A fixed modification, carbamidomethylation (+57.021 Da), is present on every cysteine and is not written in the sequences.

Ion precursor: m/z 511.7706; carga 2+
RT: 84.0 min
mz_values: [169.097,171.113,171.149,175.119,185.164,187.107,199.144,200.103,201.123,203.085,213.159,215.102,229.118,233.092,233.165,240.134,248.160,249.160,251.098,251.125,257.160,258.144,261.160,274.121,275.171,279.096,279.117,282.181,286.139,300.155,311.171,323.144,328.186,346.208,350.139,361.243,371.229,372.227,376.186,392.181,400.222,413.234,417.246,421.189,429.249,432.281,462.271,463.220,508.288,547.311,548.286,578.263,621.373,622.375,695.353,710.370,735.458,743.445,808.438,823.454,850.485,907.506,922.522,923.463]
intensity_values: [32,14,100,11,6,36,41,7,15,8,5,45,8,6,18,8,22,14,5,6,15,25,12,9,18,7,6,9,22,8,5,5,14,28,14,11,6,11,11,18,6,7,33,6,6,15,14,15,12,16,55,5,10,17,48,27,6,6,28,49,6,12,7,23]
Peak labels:
y2: 275.171
y3: 346.208
y4: 417.246
y5: 548.286
y6: 695.353
y7: 808.438
y8: 923.463
b2: 215.102
b3: 328.186
y2-18: 257.160
y2-17: 258.144
y4-17: 400.222
a2: 187.107
int. MAA: 274.121
int. DLF: 376.186
int. FMAA: 421.189
Interpretation: VDLFMAAQK, almost certain
Elemental formula: C46H75N11O13S; Theoretical neutral mass: 1021.5267 Da; Cleavages seen: 7 of 8; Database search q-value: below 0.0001; Order taken from the database: Q8-K9
Likely interfering peptide: VVLYDALTK [z=2] - b2 199.144, y2 248.160, y3 361.243, y4 432.281, y5 547.311, y6 710.370, y7 823.454, y8 922.522

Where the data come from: Organisms in this study: Alteromonas macleodii and Ruegeria pomeroyi DSS-3. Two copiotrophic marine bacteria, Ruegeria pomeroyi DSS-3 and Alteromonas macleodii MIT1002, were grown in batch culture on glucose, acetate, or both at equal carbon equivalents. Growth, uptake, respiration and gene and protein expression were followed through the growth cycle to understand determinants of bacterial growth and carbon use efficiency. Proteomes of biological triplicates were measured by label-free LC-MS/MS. Experimental condition: strain: DSS-3; material: cells; medium: acetate. Enzymatic digestion was performed using trypsin. Note that the instrument was Orbitrap Fusion.